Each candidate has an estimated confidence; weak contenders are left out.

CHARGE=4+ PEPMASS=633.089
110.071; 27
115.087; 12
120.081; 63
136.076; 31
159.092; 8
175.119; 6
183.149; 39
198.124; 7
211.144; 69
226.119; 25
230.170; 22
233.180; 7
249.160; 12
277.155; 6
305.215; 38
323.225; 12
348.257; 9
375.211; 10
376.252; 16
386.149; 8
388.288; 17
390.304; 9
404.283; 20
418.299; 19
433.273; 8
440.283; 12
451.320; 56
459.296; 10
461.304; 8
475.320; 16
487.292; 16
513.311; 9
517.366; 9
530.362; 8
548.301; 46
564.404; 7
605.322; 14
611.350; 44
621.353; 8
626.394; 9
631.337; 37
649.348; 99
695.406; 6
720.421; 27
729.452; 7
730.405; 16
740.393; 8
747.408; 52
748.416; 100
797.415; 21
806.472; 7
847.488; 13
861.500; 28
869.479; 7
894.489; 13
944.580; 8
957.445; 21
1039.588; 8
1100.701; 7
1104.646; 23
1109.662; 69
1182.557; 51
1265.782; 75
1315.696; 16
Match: [TMTpro]-AGDTVIPLYIPQC[Carbamidomethyl]GEC[Carbamidomethyl]K[TMTpro] (0.99)
Modified residues: a TMTpro tag on the N-terminus, carbamidomethylation on C13, carbamidomethylation on C16 and a TMTpro tag on K17 | Matched intensity: 46% | Bonds covered: 12 of 16 | Neutral mass: 2528.327 Da
Ion assignments:
136.076 imm(Y)
305.215 intact tag
348.257 a1
376.252 b1
386.149 internal-PQC[Carbamidomethyl]
433.273 b2
451.320 y1
487.292 internal-IPLY
548.301 b3
611.350 y2
621.353 a4
631.337 b4-H2O
649.348 b4
720.421 a5
730.405 b5-H2O
740.393 y3
748.416 b5
797.415 y4
861.500 b6
957.445 y5
1182.557 y7

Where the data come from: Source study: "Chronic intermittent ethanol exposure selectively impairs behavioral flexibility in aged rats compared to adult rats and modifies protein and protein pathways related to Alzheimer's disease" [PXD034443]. The sample analysed here came from Rattus norvegicus. Sample conditions: material: hippocampus; time: young adult (8 weeks old at start); tmt mix: ethanol gavage and water gavage rats; fraction: 6. Enzyme used for proteolysis: trypsin. MS used: Q Exactive HF.